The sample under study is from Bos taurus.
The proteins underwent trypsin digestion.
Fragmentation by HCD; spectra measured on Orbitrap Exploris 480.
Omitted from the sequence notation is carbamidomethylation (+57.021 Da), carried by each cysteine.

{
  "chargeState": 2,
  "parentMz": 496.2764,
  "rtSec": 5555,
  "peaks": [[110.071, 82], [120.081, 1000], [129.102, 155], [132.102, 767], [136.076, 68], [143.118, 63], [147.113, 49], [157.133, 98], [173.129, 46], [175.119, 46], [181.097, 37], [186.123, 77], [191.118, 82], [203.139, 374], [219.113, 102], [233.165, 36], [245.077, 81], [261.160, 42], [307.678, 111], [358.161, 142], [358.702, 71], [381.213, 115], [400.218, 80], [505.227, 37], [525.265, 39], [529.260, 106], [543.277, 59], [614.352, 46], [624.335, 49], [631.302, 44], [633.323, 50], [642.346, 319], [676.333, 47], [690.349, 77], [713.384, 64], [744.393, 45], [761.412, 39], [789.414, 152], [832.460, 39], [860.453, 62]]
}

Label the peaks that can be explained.
132.102 [y1 +L], 203.139 [y2 +A], 400.218 [b4], 529.260 [b5 +E], 642.346 [b6 +L], 789.414 [b7 +F], 860.453 [b8 +A], 624.335 [b6-H2O], 129.102 [a2], 614.352 [a6], 832.460 [a8], 186.123 [internal-GK], 191.118 [internal-FA-CO], 219.113 [internal-FA], 233.165 [internal-LF-CO], 245.077 [internal-DE], 261.160 [internal-LF], 358.161 [internal-DEL], 505.227 [internal-DELF], 120.081 [imm F]

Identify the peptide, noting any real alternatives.
VGKDELFAL
Reliability: 0.99

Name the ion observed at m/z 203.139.
m/z 203.139 corresponds to y2, i.e. the last 2 residues (AL), charge 1+.

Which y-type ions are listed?
y1 and y2.

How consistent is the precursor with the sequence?
Error in ppm: -0.4 (calculated m/z 496.2766).